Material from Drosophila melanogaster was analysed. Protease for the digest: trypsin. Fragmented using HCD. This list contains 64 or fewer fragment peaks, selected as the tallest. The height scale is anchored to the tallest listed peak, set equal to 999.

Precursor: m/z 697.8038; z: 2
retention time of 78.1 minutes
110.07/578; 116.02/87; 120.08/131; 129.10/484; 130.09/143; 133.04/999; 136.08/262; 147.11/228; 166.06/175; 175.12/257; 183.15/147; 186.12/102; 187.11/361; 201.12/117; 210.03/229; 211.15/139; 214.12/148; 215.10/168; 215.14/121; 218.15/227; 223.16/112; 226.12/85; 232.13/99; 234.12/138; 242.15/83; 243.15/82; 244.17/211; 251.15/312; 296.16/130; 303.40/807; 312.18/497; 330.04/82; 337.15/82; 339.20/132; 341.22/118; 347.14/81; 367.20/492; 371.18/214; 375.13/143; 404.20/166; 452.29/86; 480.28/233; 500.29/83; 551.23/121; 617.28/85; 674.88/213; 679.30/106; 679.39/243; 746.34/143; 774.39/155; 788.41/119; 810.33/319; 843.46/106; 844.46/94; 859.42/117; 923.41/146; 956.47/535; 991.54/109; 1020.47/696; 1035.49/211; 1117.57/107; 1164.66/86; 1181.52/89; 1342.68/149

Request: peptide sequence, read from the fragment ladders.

The precursor m/z of 697.8038 at charge 2+ translates to a neutral mass of 1393.593 Da.

We read the y series from the C-terminus, starting from water plus a proton (19.018):
y1 147.11: +128.09 = K
y2 244.17: +97.06 = P
y3 404.20: +160.03 = C(+57.02)
y4 551.23: +147.03 = M(+15.99)
y5 679.30: +128.07 = Q
y6 810.33: +131.03 = M
y7 923.41: +113.08 = L/I
y8 1020.47: +97.06 = P
From the end of the y ladder to the whole peptide (MH+): 374.13 = a gap of unknown composition

b series, reading in from the N-terminus, initial value a proton (1.007):
b2 215.10: +214.09 = a gap that may be D + V (this step gives no order)
b3 375.13: +160.03 = C(+57.02)

These singly charged ions give only part of the sequence: [gap 214.09]C(+57.02)PLMQM(+15.99)C(+57.02)PK. I and L are not distinguished.

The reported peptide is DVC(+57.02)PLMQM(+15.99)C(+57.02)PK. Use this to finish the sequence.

DV weighs 214.095, for the gap of 214.09.
The whole peptide comes to 1393.586 Da, against 1393.593 measured.

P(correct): 0.99
Identified fragments: y1 +K at 147.11, y2 +P at 244.17, y3 +C(+57.02) at 404.20, y4 +M(+15.99) at 551.23, y5 +Q at 679.30, y6 +M at 810.33, y7 +L at 923.41, y8 +P at 1020.47, b2 +DV at 215.10, b3 +C(+57.02) at 375.13, y1-H2O at 129.10, y1-NH3 at 130.09, y6-CH4SO at 746.34, y7-CH4SO at 859.42, y8-CH4SO at 956.47, a2 at 187.11, a3 at 347.14, internal-C(+57.02)PL at 371.18, internal-PLMQM(+15.99) at 617.28, immonium C(cam) at 133.04